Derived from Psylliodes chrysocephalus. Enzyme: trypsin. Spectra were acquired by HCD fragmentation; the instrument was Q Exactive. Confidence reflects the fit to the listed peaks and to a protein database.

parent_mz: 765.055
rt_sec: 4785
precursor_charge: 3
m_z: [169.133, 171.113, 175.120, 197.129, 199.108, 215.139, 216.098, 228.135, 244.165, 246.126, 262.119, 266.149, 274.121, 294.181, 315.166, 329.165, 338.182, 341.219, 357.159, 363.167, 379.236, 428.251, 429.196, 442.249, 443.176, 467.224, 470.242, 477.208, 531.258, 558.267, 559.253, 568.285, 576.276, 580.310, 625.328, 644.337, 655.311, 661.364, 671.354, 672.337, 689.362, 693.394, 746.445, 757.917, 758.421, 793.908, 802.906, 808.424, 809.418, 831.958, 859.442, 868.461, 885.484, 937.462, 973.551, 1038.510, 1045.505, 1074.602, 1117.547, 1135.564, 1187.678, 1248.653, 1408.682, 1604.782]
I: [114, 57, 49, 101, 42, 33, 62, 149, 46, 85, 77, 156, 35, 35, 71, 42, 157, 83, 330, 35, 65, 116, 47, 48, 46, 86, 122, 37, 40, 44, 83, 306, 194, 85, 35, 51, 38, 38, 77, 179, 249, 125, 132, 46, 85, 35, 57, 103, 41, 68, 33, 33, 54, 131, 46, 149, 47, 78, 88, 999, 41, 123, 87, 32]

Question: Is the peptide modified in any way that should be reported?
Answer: Yes, the following: carbamidomethylation on C9.

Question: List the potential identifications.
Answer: FNTNVIPVC(cam)LPTEDLLEYR
Confidence: 0.99

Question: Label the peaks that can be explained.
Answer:
- 169.13: int. PV-CO
- 171.11: int. PT-CO
- 175.12: y1
- 197.13: int. PV
- 199.11: int. PT
- 216.10: int. NT
- 246.13: int. C(cam)L-CO
- 262.12: b2
- 274.12: int. C(cam)L
- 315.17: int. TNV
- 338.18: y2
- 357.16: int. PVC(cam)
- 363.17: b3
- 428.25: int. TNVI
- 443.18: int. PTED
- 467.22: y3
- 470.24: int. IPVC(cam)
- 477.21: b4
- 558.27: b5-H2O
- 559.25: b5-NH3
- 568.29: y9(2+)
- 576.28: b5
- 580.31: y4
- 644.34: y16(3+)
- 661.36: a6
- 671.35: b6-H2O
- 672.34: b6-NH3
- 689.36: b6
- 693.39: y5
- 793.91: y13-H2O(2+)
- 802.91: y13(2+)
- 808.42: y6
- 859.44: y14(2+)
- 868.46: b8-NH3
- 885.48: b8
- 937.46: y7
- 1038.51: y8
- 1045.51: b9
- 1117.55: y9-H2O
- 1135.56: y9
- 1248.65: y10
- 1408.68: y11
- 1604.78: y13